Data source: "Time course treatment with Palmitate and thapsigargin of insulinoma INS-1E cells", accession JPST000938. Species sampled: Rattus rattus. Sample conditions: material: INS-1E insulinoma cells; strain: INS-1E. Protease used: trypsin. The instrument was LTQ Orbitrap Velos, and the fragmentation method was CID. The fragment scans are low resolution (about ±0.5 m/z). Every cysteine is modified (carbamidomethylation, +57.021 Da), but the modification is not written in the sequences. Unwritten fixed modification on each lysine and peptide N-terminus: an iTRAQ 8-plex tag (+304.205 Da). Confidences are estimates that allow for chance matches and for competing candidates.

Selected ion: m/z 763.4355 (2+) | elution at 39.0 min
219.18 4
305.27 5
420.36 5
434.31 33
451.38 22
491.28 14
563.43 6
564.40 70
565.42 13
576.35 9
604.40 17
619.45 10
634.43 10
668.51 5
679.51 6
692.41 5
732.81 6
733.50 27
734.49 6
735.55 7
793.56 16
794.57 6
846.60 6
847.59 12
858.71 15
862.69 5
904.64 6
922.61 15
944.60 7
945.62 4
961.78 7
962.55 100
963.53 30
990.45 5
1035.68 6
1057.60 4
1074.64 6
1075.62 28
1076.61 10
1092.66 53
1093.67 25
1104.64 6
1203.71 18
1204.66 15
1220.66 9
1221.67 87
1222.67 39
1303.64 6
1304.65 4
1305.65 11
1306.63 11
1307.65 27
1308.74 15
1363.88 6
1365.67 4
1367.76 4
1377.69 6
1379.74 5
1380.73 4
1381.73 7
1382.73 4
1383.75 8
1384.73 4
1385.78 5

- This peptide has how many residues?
  Its length is 8 residues.

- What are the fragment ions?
  434.31 → b1
451.38 → y1
491.28 → b2
564.40 → y2
565.42 → y2 iso1
576.35 → a3
604.40 → b3
679.51 → y3
733.50 → b4
734.49 → b4 iso1
793.56 → y4
794.57 → y4 iso1
847.59 → b5
904.64 → y5-18
922.61 → y5
944.60 → b6-18
962.55 → b6
963.53 → b6 iso1
1035.68 → y6
1057.60 → b7-18
1074.64 → y7-18
1075.62 → b7
1076.61 → b7 iso1
1092.66 → y7
1093.67 → y7 iso1

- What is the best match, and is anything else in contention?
  - EGLENDLK (99%)

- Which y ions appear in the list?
  y1, y2, y3, y4, y5, y6 and y7.